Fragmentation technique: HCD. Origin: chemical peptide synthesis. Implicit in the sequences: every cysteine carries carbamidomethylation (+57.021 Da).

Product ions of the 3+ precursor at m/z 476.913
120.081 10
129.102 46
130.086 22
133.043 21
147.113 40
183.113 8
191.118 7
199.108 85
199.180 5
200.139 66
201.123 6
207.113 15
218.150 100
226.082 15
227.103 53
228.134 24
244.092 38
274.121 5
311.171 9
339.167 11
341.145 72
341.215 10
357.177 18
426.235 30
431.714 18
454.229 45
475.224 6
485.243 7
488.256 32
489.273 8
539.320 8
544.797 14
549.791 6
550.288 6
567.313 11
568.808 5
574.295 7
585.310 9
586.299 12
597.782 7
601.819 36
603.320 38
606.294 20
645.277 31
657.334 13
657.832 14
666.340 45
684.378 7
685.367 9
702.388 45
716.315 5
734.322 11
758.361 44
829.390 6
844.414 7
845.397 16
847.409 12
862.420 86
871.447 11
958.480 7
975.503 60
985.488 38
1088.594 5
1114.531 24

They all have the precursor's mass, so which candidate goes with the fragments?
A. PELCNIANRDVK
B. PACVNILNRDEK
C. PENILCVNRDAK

Choose C, PENILCVNRDAK. Ion types: b and y; matched: 5 for A, 2 for B and 18 for C.

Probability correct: 0.99
Marked peaks: 218.150 is y2, 862.420 is y7, 199.108 is a2, 341.145 is b3, 200.139 is y2-H2O, 975.503 is y8, 227.103 is b2, 129.102 is y1-H2O, 666.340 is y11^2, 454.229 is b4, 702.388 is y6, 147.113 is y1, 244.092 is internal EN, 603.320 is y5, 601.819 is y10^2, 488.256 is y8^2, 426.235 is a4, 228.134 is internal NI, 130.086 is y1-NH3, 133.043 is immonium C(cam), 606.294 is b10^2, 357.177 is internal ENI, 431.714 is y7^2, 845.397 is y7-NH3, 226.082 is internal EN-H2O, 544.797 is y9^2, 657.832 is y11-NH3^2, 657.334 is y11-H2O^2, 586.299 is y5-NH3, 339.167 is internal ENI-H2O, 567.313 is b5, 341.215 is internal NIL, 585.310 is y5-H2O, 685.367 is y6-NH3, 539.320 is a5, 489.273 is y4, 597.782 is b10-NH3^2, 844.414 is y7-H2O, 958.480 is y8-NH3, 485.243 is internal VNRD, 684.378 is y6-H2O, 550.288 is b5-NH3, 201.123 is y2-NH3, 1088.594 is y9, 274.121 is internal LC